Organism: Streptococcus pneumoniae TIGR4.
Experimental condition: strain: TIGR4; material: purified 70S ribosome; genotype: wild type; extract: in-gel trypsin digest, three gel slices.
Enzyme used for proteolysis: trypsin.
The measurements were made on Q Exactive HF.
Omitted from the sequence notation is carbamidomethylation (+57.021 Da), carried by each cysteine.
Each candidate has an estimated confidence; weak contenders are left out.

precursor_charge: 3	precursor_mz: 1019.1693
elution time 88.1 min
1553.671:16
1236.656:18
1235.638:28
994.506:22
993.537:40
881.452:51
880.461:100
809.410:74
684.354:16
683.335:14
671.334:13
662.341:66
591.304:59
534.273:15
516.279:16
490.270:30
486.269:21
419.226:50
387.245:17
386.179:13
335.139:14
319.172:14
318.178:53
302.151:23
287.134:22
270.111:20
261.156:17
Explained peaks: 261.156 (y3) | 318.178 (y4) | 419.226 (y5) | 490.270 (y6) | 591.304 (y7) | 662.341 (y8) | 809.410 (y9) | 880.461 (y10) | 993.537 (y11) | 1235.638 (y13) | 287.134 (b3) | 270.111 (b3-NH3) | 302.151 (internal PFG) | 486.269 (internal PFGIA)
Best hit: GQTPFGIAGADAWTLNGYNQLAFATATGGGK, fairly confident, 90%
Modified residues: none
Matched intensity: 72%
Bonds covered: 11 of 30
Protein match: Sugar ABC transporter, sugar-binding protein (rafE, A0A0H2URJ7)
Position in protein: 178-208
Organism: Streptococcus pneumoniae
Residues whose order the peaks leave open: G1-T3, P4-Y18, N19-Q20, G29-K31